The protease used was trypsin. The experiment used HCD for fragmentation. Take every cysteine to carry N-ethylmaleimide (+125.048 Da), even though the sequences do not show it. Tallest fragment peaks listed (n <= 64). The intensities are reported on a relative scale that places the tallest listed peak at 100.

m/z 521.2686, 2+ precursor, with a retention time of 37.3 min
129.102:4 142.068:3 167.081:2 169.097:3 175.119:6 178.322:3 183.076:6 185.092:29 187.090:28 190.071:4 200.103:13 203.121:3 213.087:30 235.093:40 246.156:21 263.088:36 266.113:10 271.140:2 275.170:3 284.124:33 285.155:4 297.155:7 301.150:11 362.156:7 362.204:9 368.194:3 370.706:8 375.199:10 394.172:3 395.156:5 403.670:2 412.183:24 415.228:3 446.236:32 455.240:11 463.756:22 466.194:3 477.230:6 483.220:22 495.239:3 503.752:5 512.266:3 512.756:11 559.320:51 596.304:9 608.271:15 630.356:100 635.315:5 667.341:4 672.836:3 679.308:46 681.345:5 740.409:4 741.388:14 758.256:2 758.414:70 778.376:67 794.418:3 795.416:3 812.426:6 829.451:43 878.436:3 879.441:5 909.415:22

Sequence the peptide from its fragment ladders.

A neutral mass of 1040.523 Da follows from the precursor at m/z 521.2686 with charge 2+.

Series: y; read from: C-terminus; start: water plus a proton (19.018):
y1 175.119: +156.101 = R
y2 246.156: +71.037 = A
y3 375.199: +129.043 = E
y4 446.236: +71.037 = A
y5 559.320: +113.084 = L/I
y6 630.356: +71.036 = A
y7 758.414: +128.058 = Q
y8 829.451: +71.037 = A
Difference between MH+ and the last y ion: 212.08 = a gap that may be D + P (this step gives no order)

Starting from a proton (1.007), the b series reads from the N-terminus:
b2 213.087: +212.080 = a gap that may be D + P (this step gives no order)
b3 284.124: +71.037 = A
b4 412.183: +128.059 = Q
b5 483.220: +71.037 = A
b6 596.304: +113.084 = L/I
b7 667.341: +71.037 = A
Whole peptide (MH+, less water) minus the last b ion: 356.18 = an unresolved gap

These steps get as far as [212.080]AQALAEAR, leaving the gaps open. I and L are not distinguished.

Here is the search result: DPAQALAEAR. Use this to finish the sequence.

DP accounts for the 212.080 gap (calc. 212.080).
Calculated mass 1040.525 Da; observed 1040.523 Da.

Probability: 99%
Fragment ions:
- int PA, 169.097
- y1, 175.119
- a2, 185.092
- int AQ, 200.103
- b2, 213.087
- y2, 246.156
- b3-H2O, 266.113
- int AQA, 271.140
- b3, 284.124
- int PAQ, 297.155
- int PAQA, 368.194
- y7-H2O++, 370.706
- y3, 375.199
- b4-H2O, 394.172
- b4-NH3, 395.156
- b4, 412.183
- y8++, 415.228
- y4, 446.236
- y9-NH3++, 455.240
- y9++, 463.756
- b5-NH3, 466.194
- b5, 483.220
- precursor-H2O++, 512.266
- precursor-NH3++, 512.756
- y5, 559.320
- b6, 596.304
- y6, 630.356
- b7, 667.341
- y7-H2O, 740.409
- y7-NH3, 741.388
- y7, 758.414
- b8-H2O, 778.376
- y8-NH3, 812.426
- y8, 829.451
Probable second peptide in the scan: MMVAMDSGAK, charge 2, m/z 520.73; its peaks: b2 263.088, y3 275.170, b3 362.156, y4 362.204, y5 477.230, y6 608.271, y7 679.308, y9 909.415